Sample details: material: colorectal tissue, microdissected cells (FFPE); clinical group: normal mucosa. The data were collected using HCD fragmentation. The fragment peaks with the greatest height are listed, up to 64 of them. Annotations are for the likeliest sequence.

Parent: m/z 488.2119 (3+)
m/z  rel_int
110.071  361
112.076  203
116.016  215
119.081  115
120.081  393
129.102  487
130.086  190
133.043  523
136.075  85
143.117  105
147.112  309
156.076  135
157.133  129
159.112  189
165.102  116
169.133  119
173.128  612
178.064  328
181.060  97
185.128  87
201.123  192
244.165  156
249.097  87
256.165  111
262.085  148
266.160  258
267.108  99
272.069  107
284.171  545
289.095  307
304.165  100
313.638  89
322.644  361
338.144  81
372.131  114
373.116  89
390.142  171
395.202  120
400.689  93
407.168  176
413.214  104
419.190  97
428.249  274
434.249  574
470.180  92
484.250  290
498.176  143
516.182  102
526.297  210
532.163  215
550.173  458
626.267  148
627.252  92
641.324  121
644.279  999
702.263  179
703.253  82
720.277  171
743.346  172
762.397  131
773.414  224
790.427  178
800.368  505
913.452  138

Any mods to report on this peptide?
Yes, this peptide has carbamidomethylation on C1, carbamidomethylation on C4 and carbamidomethylation on C8.

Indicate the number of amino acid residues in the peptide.
Length: 12 residues.

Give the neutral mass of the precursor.
1461.614 Da, where the mass equals 3 times (m/z − 1.00728).

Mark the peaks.
110.07 -> imm H | 129.10 -> y1-18 | 130.09 -> y1-17 | 133.04 -> a1 | 147.11 -> y1 | 249.10 -> internal-EH-18 | 262.09 -> internal-TC(+57.02) | 266.16 -> y2-18 | 267.11 -> internal-EH | 272.07 -> b2-17 | 284.17 -> y2 | 289.10 -> b2 | 313.64 -> y5-18^2 | 322.64 -> y5^2 | 338.14 -> internal-AEH | 372.13 -> b3-18 | 373.12 -> b3-17 | 390.14 -> b3 | 395.20 -> y3-18 | 400.69 -> y7^2 | 413.21 -> y3 | 484.25 -> y4 | 498.18 -> internal-C(+57.02)AEH | 532.16 -> b4-18 | 550.17 -> b4 | 626.27 -> y5-18 | 627.25 -> y5-17 | 644.28 -> y5 | 702.26 -> b6-18 | 703.25 -> b6-17 | 720.28 -> b6 | 743.35 -> y6 | 800.37 -> y7 | 913.45 -> y8

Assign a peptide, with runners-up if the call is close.
C(+57.02)QTC(+57.02)LGVC(+57.02)AEHK - high